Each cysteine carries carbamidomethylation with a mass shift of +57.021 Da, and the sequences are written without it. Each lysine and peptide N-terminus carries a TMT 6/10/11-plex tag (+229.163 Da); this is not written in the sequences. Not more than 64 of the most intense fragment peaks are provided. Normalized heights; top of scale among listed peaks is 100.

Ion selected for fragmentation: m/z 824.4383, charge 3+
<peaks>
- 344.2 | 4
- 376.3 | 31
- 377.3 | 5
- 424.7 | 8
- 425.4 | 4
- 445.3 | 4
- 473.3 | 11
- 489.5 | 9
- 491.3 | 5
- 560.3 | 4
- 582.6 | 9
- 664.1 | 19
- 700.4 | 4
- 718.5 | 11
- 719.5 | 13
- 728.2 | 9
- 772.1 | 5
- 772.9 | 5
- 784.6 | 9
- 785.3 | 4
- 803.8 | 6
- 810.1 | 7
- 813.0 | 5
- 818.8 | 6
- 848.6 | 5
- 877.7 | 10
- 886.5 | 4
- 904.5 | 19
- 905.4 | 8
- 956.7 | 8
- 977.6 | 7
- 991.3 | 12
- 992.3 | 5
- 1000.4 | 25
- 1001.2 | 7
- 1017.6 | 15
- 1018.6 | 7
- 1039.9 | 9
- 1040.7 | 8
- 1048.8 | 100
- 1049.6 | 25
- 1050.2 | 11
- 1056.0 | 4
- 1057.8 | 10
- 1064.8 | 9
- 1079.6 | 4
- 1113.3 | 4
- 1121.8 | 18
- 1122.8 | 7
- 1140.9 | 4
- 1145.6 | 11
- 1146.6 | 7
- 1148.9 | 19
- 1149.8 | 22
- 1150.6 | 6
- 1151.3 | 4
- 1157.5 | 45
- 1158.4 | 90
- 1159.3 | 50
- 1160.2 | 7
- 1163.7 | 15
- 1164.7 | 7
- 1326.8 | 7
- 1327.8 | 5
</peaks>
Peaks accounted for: y1 +K 376.3, y2 +D 491.3, y3 +K 848.6, y4 +E 977.6, y4++ 489.5, y6 +GE 1163.7, y6++ 582.6, y7 +Y 1326.8, y7++ 664.1, y8++ +Q 728.2, y9++ +I 784.6, y10++ +W 877.7, y12++ +GT 956.7, y13++ +S 1000.4, y14++ +E 1064.8, b1 +N 344.2, b2 +E 473.3, b3 +S 560.3, b5 +GT 718.5, b6 +W 904.5, b7 +I 1017.6, b8 +Q 1145.6, b14++ 1048.8, b5-H2O 700.4, b6-H2O 886.5, b14-H2O++ 1039.9, a2 445.3, b13++ or y13-H2O++ 991.3, y1 M+1 377.3, b6 M+1 905.4, b7 M+1 1018.6, b8 M+1 1146.6, y6 M+1 1164.7, y7 M+1 1327.8
Best hit: NESGTWIQYGEEKDK
How sure: 99%
Chemical formula: C101[13C]12H174N23[15N]3O35 | Backbone bonds with an ion: 12 of 14 | Residues whose order the peaks leave open: G4-T5, G10-E11

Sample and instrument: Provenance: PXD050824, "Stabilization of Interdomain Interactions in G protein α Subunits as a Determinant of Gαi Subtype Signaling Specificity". Sample: Homo sapiens. Protein cleavage by trypsin. MS/MS on Orbitrap Fusion, fragmentation by CID. Fragment tolerance: 0.5 m/z.